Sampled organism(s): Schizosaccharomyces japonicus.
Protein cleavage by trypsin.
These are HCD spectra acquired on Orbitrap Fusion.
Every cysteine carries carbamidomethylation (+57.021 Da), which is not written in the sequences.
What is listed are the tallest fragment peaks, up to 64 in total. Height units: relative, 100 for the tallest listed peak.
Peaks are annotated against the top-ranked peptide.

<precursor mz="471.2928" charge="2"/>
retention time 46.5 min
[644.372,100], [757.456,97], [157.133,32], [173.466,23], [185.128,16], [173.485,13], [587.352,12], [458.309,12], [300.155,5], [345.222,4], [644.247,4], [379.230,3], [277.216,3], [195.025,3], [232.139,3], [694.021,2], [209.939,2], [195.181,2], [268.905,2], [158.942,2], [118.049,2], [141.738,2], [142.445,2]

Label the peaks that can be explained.
- y2 +GR, 232.139
- y3 +L, 345.222
- y4 +L, 458.309
- y5 +E, 587.352
- y6 +G, 644.372
- y7 +I, 757.456
- y7^2, 379.230
- b2 +AI, 185.128
- a2, 157.133
- int. IGE, 300.155

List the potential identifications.
AIIGELLGR - firm, 99%

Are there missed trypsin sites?
The peptide contains none.

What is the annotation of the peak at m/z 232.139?
The identity of the m/z 232.139 peak is y2: the last 2 residues (GR), charge 1+.